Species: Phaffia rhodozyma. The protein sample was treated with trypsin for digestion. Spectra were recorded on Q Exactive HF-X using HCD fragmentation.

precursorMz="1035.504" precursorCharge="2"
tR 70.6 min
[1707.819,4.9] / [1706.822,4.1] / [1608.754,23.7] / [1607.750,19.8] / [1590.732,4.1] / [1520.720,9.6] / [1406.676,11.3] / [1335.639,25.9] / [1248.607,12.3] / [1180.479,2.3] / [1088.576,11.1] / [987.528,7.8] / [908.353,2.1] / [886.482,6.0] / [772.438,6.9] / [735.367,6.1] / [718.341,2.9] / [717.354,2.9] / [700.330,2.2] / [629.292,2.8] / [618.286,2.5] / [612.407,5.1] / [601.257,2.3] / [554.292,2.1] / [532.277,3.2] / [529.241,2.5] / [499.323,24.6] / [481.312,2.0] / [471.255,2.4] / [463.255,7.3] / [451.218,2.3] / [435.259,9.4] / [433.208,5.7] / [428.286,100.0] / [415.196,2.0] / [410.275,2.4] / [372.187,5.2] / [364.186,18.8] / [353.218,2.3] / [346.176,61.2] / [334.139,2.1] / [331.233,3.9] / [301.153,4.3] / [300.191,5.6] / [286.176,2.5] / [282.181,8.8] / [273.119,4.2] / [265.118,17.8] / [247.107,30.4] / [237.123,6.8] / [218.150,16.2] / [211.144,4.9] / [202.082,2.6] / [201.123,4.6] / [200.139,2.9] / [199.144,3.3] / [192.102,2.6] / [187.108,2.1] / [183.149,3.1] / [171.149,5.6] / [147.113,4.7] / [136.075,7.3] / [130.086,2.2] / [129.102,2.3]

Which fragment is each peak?
147.113 -> y1; 218.150 -> y2; 331.233 -> y3; 428.286 -> y4; 499.323 -> y5; 612.407 -> y6; 772.438 -> y7; 886.482 -> y8; 987.528 -> y9; 1088.576 -> y10; 1248.607 -> y11; 1335.639 -> y12; 1406.676 -> y13; 1520.720 -> y14; 1607.750 -> y15; 1706.822 -> y16; 265.118 -> b2; 364.186 -> b3; 463.255 -> b4; 735.367 -> b7; 129.102 -> y1-H2O; 130.086 -> y1-NH3; 200.139 -> y2-H2O; 201.123 -> y2-NH3; 410.275 -> y4-H2O; 1590.732 -> y15-NH3; 247.107 -> b2-H2O; 346.176 -> b3-H2O; 532.277 -> b5-H2O; 717.354 -> b7-H2O; 718.341 -> b7-NH3; 237.123 -> a2; 435.259 -> a4; 171.149 -> int VV-CO; 183.149 -> int PL-CO; 187.108 -> int VS; 199.144 -> int VV; 202.082 -> int SN; 211.144 -> int PL; 273.119 -> int SNA; 282.181 -> int LAP; 286.176 -> int VVS; 300.191 -> int TVV; 301.153 -> int VSN; 353.218 -> int APLA; 372.187 -> int VSNA; 136.075 -> Y immonium; 1608.754 -> y15 isotope; 1707.819 -> y16 isotope

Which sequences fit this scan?
1. YTVVSNASC[+57.0215]TTNC[+57.0215]LAPLAK, probability 99%

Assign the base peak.
The peak at m/z 428.286 is the ion y4, which here means the last 4 residues (PLAK), charge 1+.